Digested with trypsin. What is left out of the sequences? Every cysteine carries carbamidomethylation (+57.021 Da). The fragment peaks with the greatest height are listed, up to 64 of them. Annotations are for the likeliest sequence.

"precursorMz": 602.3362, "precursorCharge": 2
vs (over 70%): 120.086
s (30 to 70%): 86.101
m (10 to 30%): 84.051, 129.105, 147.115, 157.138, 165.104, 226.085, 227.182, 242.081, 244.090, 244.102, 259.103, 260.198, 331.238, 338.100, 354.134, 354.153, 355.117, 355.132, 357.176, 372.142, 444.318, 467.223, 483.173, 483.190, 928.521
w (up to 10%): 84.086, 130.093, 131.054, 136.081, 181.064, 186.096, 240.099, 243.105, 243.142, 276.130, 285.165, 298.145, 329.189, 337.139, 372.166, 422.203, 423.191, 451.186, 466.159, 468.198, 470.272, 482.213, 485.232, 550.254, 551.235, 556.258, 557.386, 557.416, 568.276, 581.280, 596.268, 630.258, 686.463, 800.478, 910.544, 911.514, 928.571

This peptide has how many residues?
Residues: 10.

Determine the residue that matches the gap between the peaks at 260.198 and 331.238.
The separation is 71.040, consistent with alanine (A) at residue mass 71.037.

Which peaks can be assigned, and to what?
y1 = 147.115 | y2 = 260.198 | y3 = 331.238 | y4 = 444.318 | y5 = 557.416 | y6 = 686.463 | y7 = 800.478 | y8 = 928.571 | b2 = 276.130 | y1-H2O = 129.105 | y1-NH3 = 130.093 | y8-H2O = 910.544 | y8-NH3 = 911.514 | b2-NH3 = 259.103 | b5-NH3 = 630.258 | a1 = 120.086

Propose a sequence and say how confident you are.
FQQNEIIALK
ID confidence: confident, 99%